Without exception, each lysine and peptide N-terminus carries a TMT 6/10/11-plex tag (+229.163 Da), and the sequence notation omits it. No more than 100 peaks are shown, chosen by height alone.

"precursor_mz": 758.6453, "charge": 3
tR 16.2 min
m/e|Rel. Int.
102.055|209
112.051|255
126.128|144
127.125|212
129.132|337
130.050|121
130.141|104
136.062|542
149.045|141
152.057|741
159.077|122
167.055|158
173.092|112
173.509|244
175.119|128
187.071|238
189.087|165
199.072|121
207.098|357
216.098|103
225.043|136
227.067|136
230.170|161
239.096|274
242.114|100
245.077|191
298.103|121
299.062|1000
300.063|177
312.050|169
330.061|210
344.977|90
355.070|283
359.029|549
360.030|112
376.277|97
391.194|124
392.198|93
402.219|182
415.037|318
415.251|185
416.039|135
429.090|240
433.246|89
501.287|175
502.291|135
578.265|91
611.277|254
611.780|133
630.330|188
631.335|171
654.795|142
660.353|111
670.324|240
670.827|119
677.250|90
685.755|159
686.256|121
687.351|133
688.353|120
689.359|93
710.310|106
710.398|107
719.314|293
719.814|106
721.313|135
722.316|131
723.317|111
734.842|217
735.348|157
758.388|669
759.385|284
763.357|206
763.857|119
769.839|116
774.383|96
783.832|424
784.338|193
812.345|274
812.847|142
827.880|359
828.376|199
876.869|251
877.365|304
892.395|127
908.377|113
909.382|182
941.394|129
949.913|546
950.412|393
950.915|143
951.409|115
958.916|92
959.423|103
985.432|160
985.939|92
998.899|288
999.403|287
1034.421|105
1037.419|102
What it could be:
1. GQPRS[+79.9663]QEESEEGEEDATS, probability 99%
Mods: phosphorylation on S5
Elemental formula: C83[13C]4H138N24[15N]O44P
Calculated mass: 2272.9172 Da
Intensity explained: 43%
Cleavages seen: 10 of 17
Species: Homo sapiens
Explained peaks: 949.913 = b15-H3PO4++ | 783.832 = b11++ | 950.412 = b15-H3PO4++ isotope | 827.880 = b13-H3PO4++ | 207.098 = y2 | 129.132 = reporter | 877.365 = b13++ isotope | 719.314 = b10++ | 998.899 = b15++ | 999.403 = b15++ isotope | 812.345 = b12++ | 611.277 = b8++ | 876.869 = b13++ | 670.324 = b10-H3PO4++ | 734.842 = b11-H3PO4++ | 127.125 = reporter | 102.055 = immonium E | 763.357 = b12-H3PO4++ | 828.376 = b13-H3PO4++ isotope | 784.338 = b11++ isotope | 415.251 = b2 | 189.087 = y2-H2O | 230.170 = whole tag | 985.432 = b16-H3PO4++ | 735.348 = b11-H3PO4++ isotope | 126.128 = reporter | 950.915 = b15-H3PO4++ 2nd isotope | 812.847 = b12++ isotope | 654.795 = b9++ | 611.780 = b8++ isotope | 941.394 = b14++ | 892.395 = b14-H3PO4++ | 670.827 = b10-H3PO4++ isotope | 763.857 = b12-H3PO4++ isotope | 951.409 = b15-H3PO4++ 3rd isotope | 710.310 = b10-H2O++ | 719.814 = b10++ isotope | 1034.421 = b16++ | 130.141 = reporter | 985.939 = b16-H3PO4++ isotope | 433.246 = b6-H3PO4++

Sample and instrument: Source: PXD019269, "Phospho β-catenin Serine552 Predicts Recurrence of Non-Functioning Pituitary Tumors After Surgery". Sample origin: Homo sapiens. Sample details: material: pituitary tumour tissue; clinical group: non-functioning pituitary tumour; extract: TiO2 phosphopeptide enrichment; tmt channels: non-invasive/non-recurrent (126), invasive (127, 129), recurrent (130); fraction: bRPLC fraction 7. The protease used was trypsin. How were the spectra acquired? On LTQ Orbitrap, using HCD.